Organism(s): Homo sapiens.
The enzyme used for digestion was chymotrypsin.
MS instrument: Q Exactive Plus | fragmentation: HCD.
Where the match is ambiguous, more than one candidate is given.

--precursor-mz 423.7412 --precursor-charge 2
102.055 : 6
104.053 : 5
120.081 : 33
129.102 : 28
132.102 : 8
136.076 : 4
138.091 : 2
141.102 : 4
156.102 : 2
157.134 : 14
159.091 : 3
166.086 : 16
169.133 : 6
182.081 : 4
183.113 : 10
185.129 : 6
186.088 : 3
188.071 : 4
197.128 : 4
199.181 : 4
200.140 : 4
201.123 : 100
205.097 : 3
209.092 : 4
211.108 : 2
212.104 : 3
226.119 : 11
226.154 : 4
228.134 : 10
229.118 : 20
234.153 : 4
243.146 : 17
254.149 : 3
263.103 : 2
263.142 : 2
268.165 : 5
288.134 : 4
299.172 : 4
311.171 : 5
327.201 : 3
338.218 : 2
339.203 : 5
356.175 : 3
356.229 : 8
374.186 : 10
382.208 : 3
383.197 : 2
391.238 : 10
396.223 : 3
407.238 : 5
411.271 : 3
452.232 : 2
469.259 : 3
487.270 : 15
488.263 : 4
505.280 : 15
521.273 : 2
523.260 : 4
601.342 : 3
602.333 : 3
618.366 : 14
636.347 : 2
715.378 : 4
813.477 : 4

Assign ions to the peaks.
y1 132.102
y2 263.142
y3 391.238
y4 505.280
y5 618.366
b2 229.118
b6 715.378
y4-18 487.270
y5-17 601.342
b2-18 211.108
a2 201.123
int. INK 356.229
int. NKM 374.186
imm(M) 104.053

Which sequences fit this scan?
* DLINKML 98%

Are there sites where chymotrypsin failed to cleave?
The chain stayed uncut after L2, which makes 1.